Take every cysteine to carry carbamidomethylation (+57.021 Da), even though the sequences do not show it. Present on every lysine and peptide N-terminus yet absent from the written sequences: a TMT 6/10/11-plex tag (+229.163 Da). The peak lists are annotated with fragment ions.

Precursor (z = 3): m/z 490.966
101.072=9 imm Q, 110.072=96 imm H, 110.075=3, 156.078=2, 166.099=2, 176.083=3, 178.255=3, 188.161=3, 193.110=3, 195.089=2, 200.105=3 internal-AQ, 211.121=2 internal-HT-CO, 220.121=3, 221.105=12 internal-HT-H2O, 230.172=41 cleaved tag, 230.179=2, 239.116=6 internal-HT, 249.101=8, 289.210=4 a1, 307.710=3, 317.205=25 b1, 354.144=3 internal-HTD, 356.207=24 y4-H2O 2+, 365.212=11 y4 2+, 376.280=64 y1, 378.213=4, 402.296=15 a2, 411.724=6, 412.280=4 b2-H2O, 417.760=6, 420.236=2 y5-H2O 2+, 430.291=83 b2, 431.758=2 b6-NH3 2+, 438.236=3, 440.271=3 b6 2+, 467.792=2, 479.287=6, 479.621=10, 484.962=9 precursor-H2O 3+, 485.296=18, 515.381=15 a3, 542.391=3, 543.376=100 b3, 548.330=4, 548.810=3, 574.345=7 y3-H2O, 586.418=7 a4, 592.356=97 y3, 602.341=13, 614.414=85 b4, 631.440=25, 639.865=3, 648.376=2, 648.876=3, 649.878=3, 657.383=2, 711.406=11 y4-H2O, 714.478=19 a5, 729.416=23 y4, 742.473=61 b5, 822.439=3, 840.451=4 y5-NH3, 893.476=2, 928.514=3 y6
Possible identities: {"SLIAQHTDK": "very strong"}
Mods: only the fixed ones; Formula: C59[13C]8H113N15[15N]2O19; Theoretical neutral mass: 1469.8608 Da; Bonds covered: 7 of 8; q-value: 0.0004; Source protein: Beta-lactamase domain protein (Dhaf_0271, B8G0S0); Location: 67-75; Species: Desulfitobacterium hafniense; Precursor neutral mass: 1469.876 Da

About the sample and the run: The sample was obtained from Desulfitobacterium hafniense DCB-2. Recorded for this sample: strain: DCB-2; material: cells; extract: OFF-Gel peptide fraction; fraction: 09. The enzyme used for digestion was trypsin. Acquired on Orbitrap Fusion Lumos with HCD.